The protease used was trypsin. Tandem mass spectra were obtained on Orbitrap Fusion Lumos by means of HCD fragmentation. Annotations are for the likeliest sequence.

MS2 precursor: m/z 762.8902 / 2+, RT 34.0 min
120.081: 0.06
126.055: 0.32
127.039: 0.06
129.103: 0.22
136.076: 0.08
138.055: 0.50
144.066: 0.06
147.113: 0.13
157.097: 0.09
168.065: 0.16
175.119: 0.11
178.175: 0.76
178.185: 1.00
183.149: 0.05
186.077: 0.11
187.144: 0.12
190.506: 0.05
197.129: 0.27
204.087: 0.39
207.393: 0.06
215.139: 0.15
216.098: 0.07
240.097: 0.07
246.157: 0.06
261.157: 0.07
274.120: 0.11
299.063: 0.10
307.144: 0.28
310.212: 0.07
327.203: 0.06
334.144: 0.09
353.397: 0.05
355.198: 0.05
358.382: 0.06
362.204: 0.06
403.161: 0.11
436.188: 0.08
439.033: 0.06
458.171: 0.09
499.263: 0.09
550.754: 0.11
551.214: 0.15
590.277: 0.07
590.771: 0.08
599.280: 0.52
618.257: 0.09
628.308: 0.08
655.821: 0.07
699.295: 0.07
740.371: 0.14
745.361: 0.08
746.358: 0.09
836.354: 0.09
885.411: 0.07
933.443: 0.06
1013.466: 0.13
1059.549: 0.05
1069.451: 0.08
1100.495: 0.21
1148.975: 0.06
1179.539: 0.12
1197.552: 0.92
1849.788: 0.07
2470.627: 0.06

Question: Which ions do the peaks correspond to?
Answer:
147.113	y1
362.204	y3
499.263	y4
628.308	y5
885.411	y7
1013.466	y8
1100.495	y9
550.754	y9(2+)
1197.552	y10
599.280	y10(2+)
655.821	y11(2+)
215.139	b2
129.103	y1-H2O
1179.539	y10-H2O
590.277	y10-H2O(2+)
590.771	y10-NH3(2+)
197.129	b2-H2O
310.212	b3-H2O
187.144	a2
699.295	int. PSQEQE

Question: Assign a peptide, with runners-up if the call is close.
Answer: ITIPSQEQEHSQK 99%

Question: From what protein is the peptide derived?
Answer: Semenogelin-1 (SEMG1, P04279, Homo sapiens), residues 330 to 342.

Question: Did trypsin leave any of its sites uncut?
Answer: No, none.

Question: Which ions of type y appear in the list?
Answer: y1, y3, y4, y5, y7, y8, y9, y10 and y11.

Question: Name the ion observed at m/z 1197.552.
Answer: m/z 1197.552 is due to y10, that is, the last 10 residues (PSQEQEHSQK), charge 1+.